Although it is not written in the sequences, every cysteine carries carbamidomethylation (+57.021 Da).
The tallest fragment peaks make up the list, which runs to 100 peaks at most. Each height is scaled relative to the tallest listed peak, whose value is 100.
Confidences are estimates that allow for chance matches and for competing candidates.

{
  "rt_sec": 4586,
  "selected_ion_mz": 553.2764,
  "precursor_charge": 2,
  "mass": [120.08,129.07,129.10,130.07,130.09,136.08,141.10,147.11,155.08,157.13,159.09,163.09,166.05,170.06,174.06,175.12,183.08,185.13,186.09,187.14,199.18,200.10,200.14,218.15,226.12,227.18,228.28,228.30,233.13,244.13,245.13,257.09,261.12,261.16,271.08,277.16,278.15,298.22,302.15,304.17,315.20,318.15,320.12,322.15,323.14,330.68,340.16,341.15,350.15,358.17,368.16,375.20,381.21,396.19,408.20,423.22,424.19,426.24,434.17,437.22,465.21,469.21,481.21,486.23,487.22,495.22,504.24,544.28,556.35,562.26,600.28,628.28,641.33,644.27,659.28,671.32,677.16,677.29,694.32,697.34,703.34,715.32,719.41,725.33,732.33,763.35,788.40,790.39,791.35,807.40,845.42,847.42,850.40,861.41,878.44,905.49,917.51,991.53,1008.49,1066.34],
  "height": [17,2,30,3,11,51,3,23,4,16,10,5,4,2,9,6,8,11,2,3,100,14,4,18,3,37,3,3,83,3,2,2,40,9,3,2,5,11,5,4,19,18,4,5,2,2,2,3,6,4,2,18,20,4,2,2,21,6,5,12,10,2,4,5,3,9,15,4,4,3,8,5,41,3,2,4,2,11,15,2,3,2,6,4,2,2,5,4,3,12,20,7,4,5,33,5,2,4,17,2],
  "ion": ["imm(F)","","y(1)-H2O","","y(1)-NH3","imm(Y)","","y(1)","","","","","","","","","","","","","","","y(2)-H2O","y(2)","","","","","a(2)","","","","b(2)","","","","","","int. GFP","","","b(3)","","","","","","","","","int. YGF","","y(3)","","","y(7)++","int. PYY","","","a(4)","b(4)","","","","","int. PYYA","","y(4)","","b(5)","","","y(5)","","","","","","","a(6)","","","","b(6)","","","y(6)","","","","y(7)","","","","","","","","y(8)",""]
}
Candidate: PYGFPYYAK
How sure: 90%
Chemical formula: C57H72N10O13
Explained intensity: 46%
From protein: Putative cuticle protein (BmorCPR134, C0H6X6)
Location: 98-106
Organism: Bombyx mori
Specificity: one end was not made by the enzyme

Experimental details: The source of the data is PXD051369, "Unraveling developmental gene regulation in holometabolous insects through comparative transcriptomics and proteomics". Source species: Bombyx mori. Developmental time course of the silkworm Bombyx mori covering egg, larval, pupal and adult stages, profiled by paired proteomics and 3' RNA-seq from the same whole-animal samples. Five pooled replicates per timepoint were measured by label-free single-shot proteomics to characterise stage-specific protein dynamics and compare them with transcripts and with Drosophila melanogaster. Enzyme: trypsin. Mass spectrometer Orbitrap Exploris 480, fragmentation HCD.